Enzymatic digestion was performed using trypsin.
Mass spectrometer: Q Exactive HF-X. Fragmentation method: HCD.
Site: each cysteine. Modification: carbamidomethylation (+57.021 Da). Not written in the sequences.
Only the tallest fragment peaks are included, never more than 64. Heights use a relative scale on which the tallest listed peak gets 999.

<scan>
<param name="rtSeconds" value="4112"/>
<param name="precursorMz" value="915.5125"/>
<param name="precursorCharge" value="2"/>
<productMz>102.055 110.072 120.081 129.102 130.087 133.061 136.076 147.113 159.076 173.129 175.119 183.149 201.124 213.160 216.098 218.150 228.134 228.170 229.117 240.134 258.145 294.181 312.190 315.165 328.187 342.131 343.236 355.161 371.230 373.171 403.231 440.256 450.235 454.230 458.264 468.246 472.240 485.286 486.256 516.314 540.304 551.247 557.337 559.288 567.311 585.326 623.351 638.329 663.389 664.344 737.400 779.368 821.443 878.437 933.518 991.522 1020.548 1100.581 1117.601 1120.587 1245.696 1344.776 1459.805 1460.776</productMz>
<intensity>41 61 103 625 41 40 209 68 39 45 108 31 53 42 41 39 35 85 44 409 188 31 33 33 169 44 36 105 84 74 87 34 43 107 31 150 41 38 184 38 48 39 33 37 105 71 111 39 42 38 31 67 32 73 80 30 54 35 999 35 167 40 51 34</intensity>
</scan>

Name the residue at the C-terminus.
Arginine, i.e. R.

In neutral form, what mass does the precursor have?
1829.010 Da, calculated as (m/z − 1.00728) × 2.

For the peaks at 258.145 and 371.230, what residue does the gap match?
The gap is 113.085, which matches leucine or isoleucine (L/I), residue mass 113.084.

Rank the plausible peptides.
GTVLDVKPSPVVAAFSSR
Assignment confidence: 0.99

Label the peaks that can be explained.
  175.12 y1
  638.33 y6
  737.40 y7
  933.52 y9
  1020.55 y10
  1117.60 y11
  1245.70 y12
  623.35 y12^2
  1344.78 y13
  1459.81 y14
  159.08 b2
  258.15 b3
  371.23 b4
  486.26 b5
  585.33 b6
  1100.58 y11-NH3
  240.13 b3-H2O
  468.25 b5-H2O
  567.31 b6-H2O
  343.24 a4
  458.26 a5
  173.13 int. TV-CO
  201.12 int. TV
  213.16 int. VL
  228.17 int. VK
  229.12 int. LD
  328.19 int. VLD
  120.08 F immonium